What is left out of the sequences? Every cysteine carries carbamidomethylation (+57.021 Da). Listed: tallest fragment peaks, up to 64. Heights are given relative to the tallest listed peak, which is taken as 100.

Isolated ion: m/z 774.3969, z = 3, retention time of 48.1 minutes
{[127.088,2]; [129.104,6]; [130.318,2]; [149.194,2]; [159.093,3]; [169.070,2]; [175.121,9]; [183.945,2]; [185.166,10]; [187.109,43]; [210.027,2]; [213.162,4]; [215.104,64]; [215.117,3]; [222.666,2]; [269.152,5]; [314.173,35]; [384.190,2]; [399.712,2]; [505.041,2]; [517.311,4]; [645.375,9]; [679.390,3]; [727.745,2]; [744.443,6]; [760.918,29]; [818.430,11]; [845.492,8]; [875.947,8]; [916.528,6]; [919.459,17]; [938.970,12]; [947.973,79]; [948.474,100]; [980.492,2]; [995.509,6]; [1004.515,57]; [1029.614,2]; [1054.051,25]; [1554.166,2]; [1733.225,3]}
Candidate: DVVLGSDDYGRDLATVQTLQR 99%
Modifications: none; Error: +1.3 ppm; Explained intensity: 92%; Backbone bonds with an ion: 15 of 20; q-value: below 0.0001
Fragment ions: 175.121 -> y1, 185.166 -> internal VL-CO, 187.109 -> a2, 213.162 -> internal VL, 215.104 -> b2, 314.173 -> b3, 517.311 -> y4, 645.375 -> y5, 679.390 -> y12++, 744.443 -> y6, 760.918 -> y13++, 818.430 -> y14++, 845.492 -> y7, 875.947 -> y15++, 916.528 -> y8, 919.459 -> y16++, 938.970 -> y17-H2O++, 947.973 -> y17++, 948.474 -> y17++ iso1, 995.509 -> y18-H2O++, 1004.515 -> y18++, 1029.614 -> y9, 1054.051 -> y19++

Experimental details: The material is from Trichoplusia ni. Protease used: trypsin. Instrument: Orbitrap Exploris 480; fragmentation: HCD.